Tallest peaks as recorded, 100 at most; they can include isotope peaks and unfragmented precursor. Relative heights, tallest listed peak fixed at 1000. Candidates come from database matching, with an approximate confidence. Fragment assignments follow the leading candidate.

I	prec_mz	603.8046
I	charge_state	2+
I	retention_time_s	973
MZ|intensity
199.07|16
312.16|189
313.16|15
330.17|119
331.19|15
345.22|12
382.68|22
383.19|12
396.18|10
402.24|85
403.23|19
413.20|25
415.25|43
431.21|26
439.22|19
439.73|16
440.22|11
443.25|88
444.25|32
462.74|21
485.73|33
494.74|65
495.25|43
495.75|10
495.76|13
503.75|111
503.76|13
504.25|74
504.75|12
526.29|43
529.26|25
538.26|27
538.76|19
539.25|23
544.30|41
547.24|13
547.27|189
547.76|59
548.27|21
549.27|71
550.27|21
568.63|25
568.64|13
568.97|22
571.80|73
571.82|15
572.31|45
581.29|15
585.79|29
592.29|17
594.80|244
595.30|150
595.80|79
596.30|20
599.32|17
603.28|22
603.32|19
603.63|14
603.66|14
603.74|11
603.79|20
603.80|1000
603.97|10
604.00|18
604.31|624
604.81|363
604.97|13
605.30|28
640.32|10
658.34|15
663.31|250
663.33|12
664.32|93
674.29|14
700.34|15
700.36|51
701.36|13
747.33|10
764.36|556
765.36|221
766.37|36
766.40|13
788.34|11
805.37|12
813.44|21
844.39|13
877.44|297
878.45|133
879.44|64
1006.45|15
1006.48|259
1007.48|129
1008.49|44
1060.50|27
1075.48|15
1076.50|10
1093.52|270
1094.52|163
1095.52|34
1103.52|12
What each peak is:
b3-H2O	312.16
b3-H2O isotope	313.16
b3	330.17
y3	345.22
y7++	382.68
y7++ isotope	383.19
y4	402.24
a4	415.25
y8++	439.22
y8++ isotope	439.73
b4	443.25
b4 isotope	444.25
y9-H2O++	494.74
y9-H2O++ isotope	495.25
y9-H2O++ 2nd isotope	495.75
y9++	503.75
y9++ isotope	504.25
y9++ 2nd isotope	504.75
b5-H2O	526.29
y10-H2O++	538.26
y10-H2O++ isotope	538.76
b5	544.30
y10++	547.27
y5	549.27
y5 isotope	550.27
precursor-CH4SO++	571.80
precursor-CH4SO++ isotope	572.31
precursor-H2O++	594.80
precursor-H2O++ isotope	595.30
precursor-H2O++ 2nd isotope	595.80
precursor-H2O++ 3rd isotope	596.30
precursor++	603.80
precursor++ isotope	604.31
precursor++ 2nd isotope	604.81
precursor++ 3rd isotope	605.30
b6	658.34
y6	663.31
y6 isotope	664.32
y7-CH4SO	700.36
y7-CH4SO isotope	701.36
y7-NH3	747.33
y7	764.36
y7 isotope	765.36
y7 2nd isotope	766.37
b7-NH3	788.34
b7	805.37
y8-CH4SO	813.44
b8-H2O	844.39
y8	877.44
y8 isotope	878.45
y9	1006.48
y9 isotope	1007.48
y9 2nd isotope	1008.49
b10	1060.50
y10-NH3	1076.50
y10	1093.52
y10 isotope	1094.52
y10 2nd isotope	1095.52
Call: ISQ(deam)LTNM(ox)GPTK
Confidence: very strong
Could also be: none
Modifications: deamidation on Q3 and oxidation on M7; Theoretical neutral mass: 1205.5962 Da; Precursor mass error: -1.3 ppm; Explained intensity: 89%; Bond coverage: 9 of 10; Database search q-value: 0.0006; Species: Bos taurus; Neutral mass: 1205.595 Da; Residues the ladder does not order: P9-T10

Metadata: organism=Bos taurus. Sample conditions: material: feces; setting: rewilded free-ranging herd, forest and coastal foraging; extract: microbial cell protein, in-gel tryptic digest. enzyme=trypsin. Measurements were performed with timsTOF Pro as the instrument.